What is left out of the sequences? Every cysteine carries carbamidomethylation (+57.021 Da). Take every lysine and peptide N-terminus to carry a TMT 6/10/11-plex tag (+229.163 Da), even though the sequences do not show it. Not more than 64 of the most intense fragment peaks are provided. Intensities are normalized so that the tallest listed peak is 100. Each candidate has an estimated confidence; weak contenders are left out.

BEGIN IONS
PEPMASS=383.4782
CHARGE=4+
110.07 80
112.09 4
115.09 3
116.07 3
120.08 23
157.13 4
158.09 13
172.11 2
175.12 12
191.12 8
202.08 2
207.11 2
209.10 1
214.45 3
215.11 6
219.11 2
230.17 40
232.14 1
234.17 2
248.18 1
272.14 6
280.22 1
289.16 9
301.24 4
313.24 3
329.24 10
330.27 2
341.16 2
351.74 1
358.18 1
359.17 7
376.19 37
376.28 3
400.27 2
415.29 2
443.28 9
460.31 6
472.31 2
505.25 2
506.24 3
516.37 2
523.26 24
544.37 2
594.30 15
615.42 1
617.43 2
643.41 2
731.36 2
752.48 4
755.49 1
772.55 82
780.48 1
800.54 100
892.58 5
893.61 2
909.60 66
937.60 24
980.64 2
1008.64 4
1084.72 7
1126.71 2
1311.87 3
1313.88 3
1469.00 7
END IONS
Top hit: VNKHAFSGGR
Certainty: 99%
Mods: only the fixed ones; Precursor error: +0.3 ppm; Intensity explained: 88%; Backbone bonds with an ion: 9 of 9; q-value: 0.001; Measured neutral mass: 1529.884 Da; Residues the ladder does not order: none
Annotated peaks:
m/z 110.07: imm. H
m/z 112.09: imm. R-NH3
m/z 120.08: imm. F
m/z 158.09: y1-NH3
m/z 175.12: y1
m/z 191.12: internal-AF-CO
m/z 202.08: internal-SGG
m/z 209.10: internal-HA
m/z 215.11: y2-NH3
m/z 219.11: internal-AF
m/z 230.17: intact tag
m/z 232.14: y2
m/z 272.14: y3-NH3
m/z 289.16: y3
m/z 301.24: a1
m/z 329.24: b1
m/z 358.18: y4-H2O
m/z 359.17: y4-NH3
m/z 376.19: y4
m/z 415.29: a2
m/z 443.28: b2
m/z 472.31: internal-NK
m/z 505.25: y5-H2O
m/z 506.24: y5-NH3
m/z 523.26: y5
m/z 594.30: y6
m/z 731.36: y7
m/z 772.55: a3
m/z 800.54: b3
m/z 909.60: a4
m/z 937.60: b4
m/z 980.64: a5
m/z 1008.64: b5

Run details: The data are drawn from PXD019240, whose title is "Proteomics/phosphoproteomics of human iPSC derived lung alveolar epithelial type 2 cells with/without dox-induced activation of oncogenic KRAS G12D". This one is from Homo sapiens. Experimental condition: strain: iPSC line with NKX2-1 GFP and SFTPC tdTomato reporters; material: iPSC-derived alveolar epithelial type 2 cells; genotype: doxycycline-inducible KRAS G12D in AAVS1; extract: whole proteome; tmt mix: doxycycline vs vehicle. enzyme=trypsin. Mass spectrometer used: Q Exactive HF-X. The peak lists were processed by MaxQuant, which moves fragments of known charge to their 1+ m/z.